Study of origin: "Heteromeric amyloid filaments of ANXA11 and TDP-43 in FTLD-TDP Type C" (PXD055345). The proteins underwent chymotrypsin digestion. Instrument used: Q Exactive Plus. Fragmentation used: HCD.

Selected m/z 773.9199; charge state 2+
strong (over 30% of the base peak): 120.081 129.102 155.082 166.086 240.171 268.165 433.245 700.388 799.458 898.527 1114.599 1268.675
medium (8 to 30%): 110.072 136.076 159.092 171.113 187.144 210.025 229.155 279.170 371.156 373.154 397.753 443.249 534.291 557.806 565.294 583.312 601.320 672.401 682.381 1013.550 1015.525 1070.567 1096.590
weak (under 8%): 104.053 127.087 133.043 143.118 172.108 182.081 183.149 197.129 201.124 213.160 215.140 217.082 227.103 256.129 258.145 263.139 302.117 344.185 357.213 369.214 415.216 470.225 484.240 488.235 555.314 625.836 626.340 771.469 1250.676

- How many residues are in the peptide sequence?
  The peptide has 14 residues.

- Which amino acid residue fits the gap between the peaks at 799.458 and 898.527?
  That is a gap of 99.069, so it matches valine (V) (residue mass 99.068).

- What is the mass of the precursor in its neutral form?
  1545.825 Da = 2 × (m/z − 1.00728).

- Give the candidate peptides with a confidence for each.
  KETELVVVDTPGIF (99%)

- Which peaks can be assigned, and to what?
  120.08 (immonium F); 127.09 (int PG-CO); 143.12 (int GI-CO); 155.08 (int PG); 166.09 (y1); 171.11 (int GI); 213.16 (int LV); 217.08 (int DT); 256.13 (int TPG); 258.15 (b2); 268.17 (int PGI); 279.17 (y2); 344.19 (int TEL); 369.21 (int TPGI); 371.16 (int DTPG); 415.22 (int VVDT); 433.25 (y4); 443.25 (int TELV); 470.23 (b4-H2O); 488.24 (b4); 534.29 (y5); 557.81 (b10++); 583.31 (b5-H2O); 601.32 (b5); 625.84 (b12-H2O++); 626.34 (b12-H2O++ M+1); 682.38 (b6-H2O); 700.39 (b6); 799.46 (b7); 898.53 (b8); 1013.55 (b9); 1096.59 (b10-H2O); 1114.60 (b10); 1268.68 (b12)

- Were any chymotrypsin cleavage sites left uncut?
  The peptide has 1, after L5.

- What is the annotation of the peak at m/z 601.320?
  The ion b5 accounts for m/z 601.320: the first 5 residues (KETEL), charge 1+.